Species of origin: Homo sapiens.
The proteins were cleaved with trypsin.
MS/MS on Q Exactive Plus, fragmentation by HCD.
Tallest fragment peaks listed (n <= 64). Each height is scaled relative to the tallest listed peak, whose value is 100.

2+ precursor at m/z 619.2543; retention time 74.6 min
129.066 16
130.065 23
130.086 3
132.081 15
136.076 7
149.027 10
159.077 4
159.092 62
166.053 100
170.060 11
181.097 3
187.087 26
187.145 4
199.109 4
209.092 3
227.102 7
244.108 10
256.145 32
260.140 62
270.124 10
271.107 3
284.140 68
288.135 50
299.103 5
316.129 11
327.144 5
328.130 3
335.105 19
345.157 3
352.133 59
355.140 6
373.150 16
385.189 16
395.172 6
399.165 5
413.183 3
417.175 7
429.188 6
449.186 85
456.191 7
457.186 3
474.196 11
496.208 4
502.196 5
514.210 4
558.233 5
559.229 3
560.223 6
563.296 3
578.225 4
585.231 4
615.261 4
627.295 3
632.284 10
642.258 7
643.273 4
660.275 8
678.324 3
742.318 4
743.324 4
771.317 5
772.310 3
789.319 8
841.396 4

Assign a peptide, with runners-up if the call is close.
1. TWEGWEPWM(ox) (confidence 99%)

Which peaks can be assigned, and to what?
immonium W 159.092
y1 166.053
EP-CO internal 199.109
EP-H2O internal 209.092
EP internal 227.102
GW internal 244.108
PW-CO internal 256.145
a2 260.140
b2-H2O 270.124
PW internal 284.140
b2 288.135
WE internal 316.129
y2 352.133
WEG-H2O internal 355.140
WEG internal 373.150
y3-CH4SO 385.189
WEP-H2O internal 395.172
b3-H2O 399.165
WEP internal 413.183
b3 417.175
y3 449.186
b4-H2O 456.191
b4 474.196
EGWE internal 502.196
WEGW internal 559.229
y4-H2O 560.223
y4 578.225
a5 632.284
b5-H2O 642.258
b5 660.275
b6-H2O 771.317
b6 789.319

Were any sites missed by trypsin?
It has none.

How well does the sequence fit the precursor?
The calculated m/z equals 619.2528; accordingly, the error equals +2.5 ppm.

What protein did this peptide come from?
DNA-dependent protein kinase catalytic subunit (PRKDC, P78527), residues 4120 to 4128.